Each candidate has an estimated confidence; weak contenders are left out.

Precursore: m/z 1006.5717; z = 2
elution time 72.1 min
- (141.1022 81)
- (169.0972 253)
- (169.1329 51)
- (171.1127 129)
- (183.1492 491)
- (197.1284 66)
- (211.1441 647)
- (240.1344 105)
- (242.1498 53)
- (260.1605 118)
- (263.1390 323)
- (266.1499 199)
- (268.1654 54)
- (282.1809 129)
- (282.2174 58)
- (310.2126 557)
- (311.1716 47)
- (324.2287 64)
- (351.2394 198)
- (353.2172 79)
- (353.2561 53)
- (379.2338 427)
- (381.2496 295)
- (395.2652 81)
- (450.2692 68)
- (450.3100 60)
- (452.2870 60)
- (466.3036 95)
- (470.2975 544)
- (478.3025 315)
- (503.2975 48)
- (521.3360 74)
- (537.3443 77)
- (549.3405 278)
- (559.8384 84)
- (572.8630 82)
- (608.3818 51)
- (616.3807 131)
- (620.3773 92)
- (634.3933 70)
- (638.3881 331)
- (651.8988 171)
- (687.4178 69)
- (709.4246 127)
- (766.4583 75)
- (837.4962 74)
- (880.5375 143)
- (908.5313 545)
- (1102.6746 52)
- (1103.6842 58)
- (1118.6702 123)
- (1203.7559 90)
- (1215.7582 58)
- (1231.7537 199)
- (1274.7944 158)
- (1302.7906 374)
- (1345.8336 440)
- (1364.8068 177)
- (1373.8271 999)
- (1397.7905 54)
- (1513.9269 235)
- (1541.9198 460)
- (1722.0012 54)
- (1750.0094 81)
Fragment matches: 263.14 (y_2), 1364.81 (y_14), 171.11 (b_2), 1750.01 (b_19), 1722.00 (a_19), 1397.79 (b_15), 242.15 (b_3)
Candidate: VAAAYTAPVAARLAAPIAAPF (confidence 50%); alternatively PLVARVM(ox)AANRLAQSRRS (confidence 5%); alternatively anything else (confidence 45%)

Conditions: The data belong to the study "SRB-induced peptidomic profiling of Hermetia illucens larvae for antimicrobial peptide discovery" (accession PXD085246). Material from Hermetia illucens was analysed. The study looks for antimicrobial peptides that black soldier fly larvae make when challenged with the sulfate-reducing bacterium Desulfovibrio vulgaris. Fifth-instar larvae injected with D. vulgaris were compared with untreated control larvae by peptidomics, and upregulated peptides were screened as antimicrobial candidates. The peptides were analyzed without enzymatic digestion. Measured on Q Exactive HF-X (HCD).